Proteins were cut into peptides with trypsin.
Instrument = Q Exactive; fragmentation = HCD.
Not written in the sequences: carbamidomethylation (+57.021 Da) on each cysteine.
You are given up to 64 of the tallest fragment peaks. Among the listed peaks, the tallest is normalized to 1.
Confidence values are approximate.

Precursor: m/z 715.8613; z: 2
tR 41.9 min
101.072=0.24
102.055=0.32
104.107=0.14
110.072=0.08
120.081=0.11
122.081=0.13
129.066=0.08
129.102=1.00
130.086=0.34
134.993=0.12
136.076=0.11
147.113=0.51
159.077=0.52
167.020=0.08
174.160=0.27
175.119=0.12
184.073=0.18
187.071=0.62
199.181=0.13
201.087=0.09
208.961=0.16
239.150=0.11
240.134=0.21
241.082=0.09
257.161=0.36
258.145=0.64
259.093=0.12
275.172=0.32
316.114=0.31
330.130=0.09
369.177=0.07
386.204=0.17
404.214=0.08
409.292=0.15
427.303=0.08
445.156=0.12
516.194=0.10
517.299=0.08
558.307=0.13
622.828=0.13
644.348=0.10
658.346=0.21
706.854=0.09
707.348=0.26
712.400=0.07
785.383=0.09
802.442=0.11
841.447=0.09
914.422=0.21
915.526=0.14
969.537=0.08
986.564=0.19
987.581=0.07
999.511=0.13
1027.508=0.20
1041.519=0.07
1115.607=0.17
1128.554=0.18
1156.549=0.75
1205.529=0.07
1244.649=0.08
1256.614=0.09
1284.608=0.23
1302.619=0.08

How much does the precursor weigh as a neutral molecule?
Neutral mass = 2 × (m/z − 1.00728) = 1429.708 Da.

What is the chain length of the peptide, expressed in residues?
Length: 12 residues.

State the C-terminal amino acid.
K = lysine.

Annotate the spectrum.
y1+ +K at 147.11; y2+ +Q at 275.17; y3+ +E at 404.21; y4+ +L at 517.30; y6+ +RE at 802.44; y7+ +L at 915.53; y8+ +A at 986.56; y9+ +E at 1115.61; y9++ at 558.31; y10+ +E at 1244.65; y10++ at 622.83; y11++ +A at 658.35; b2+ +DA at 187.07; b3+ +E at 316.11; b4+ +E at 445.16; b5+ +A at 516.19; b7+ +LR at 785.38; b8+ +E at 914.42; b9+ +L at 1027.51; b10+ +E at 1156.55; b11+ +Q at 1284.61; y1-H2O+ at 129.10; y1-NH3+ at 130.09; y2-H2O+ at 257.16; y2-NH3+ at 258.15; y3-H2O+ at 386.20; y8-NH3+ at 969.54; a2+ at 159.08; a9+ at 999.51; a10+ at 1128.55; a11+ at 1256.61; precursor-H2O++ at 706.85; precursor-NH3++ at 707.35; internal AE at 201.09; internal EE-H2O at 241.08; internal EE at 259.09; internal AEE at 330.13; imm(Q) at 101.07; imm(E) at 102.06

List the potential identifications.
DAEEALRELEQK [99%]

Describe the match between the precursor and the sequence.
Against the calculated m/z of 715.8597, the error is +2.2 ppm.

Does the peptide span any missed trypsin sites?
1, located after R7.

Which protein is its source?
Uncharacterized protein (BOX15_Mlig010720g2, A0A267EM05), residues 489 to 500 (other genes whose proteins hold it: 3).

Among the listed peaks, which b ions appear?
b2, b3, b4, b5, b7, b8, b9, b10 and b11.